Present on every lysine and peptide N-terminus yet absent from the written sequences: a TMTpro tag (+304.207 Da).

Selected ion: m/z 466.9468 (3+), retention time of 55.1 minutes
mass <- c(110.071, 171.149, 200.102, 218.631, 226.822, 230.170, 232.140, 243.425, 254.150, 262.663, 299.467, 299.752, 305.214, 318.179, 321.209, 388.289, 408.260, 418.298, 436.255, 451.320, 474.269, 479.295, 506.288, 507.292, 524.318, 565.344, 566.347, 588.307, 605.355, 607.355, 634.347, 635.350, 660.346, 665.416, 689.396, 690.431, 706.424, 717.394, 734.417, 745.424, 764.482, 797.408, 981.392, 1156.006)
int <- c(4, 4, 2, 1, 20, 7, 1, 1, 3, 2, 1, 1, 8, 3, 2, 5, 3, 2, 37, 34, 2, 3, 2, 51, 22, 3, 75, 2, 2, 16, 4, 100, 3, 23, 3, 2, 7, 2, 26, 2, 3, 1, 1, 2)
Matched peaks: {"y(1)": 451.320, "y(2)": 566.347, "y(3)": 665.416, "y(4)": 764.482, "b(1)": 436.255, "b(2)": 507.292, "b(3)": 635.350, "b(4)": 734.417, "b(4)-NH3": 717.394, "a(1)": 408.260, "a(2)": 479.295, "a(3)": 607.355, "a(4)": 706.424, "int. AQ": 200.102, "whole tag": 305.214}
Best candidate: MAQVVDK
ID confidence: 0.99
PTMs: only the fixed ones
Chemical formula: C49[13C]14H109N11[15N]4O17S
Theoretical neutral mass: 1397.8198 Da
Error: -0.9 ppm
Matched intensity: 78%
Bonds covered: 6 of 6
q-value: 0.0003
Residues the ladder does not order: none
Probable co-eluting peptide: GGVSHWLEGR (3+), giving y(2) 232.140, y(4) 474.269, b(4) 605.355, y(5) 660.346, y(6) 797.408

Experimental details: The protein sample was treated with trypsin for digestion. Instrument of acquisition: Orbitrap Fusion Lumos.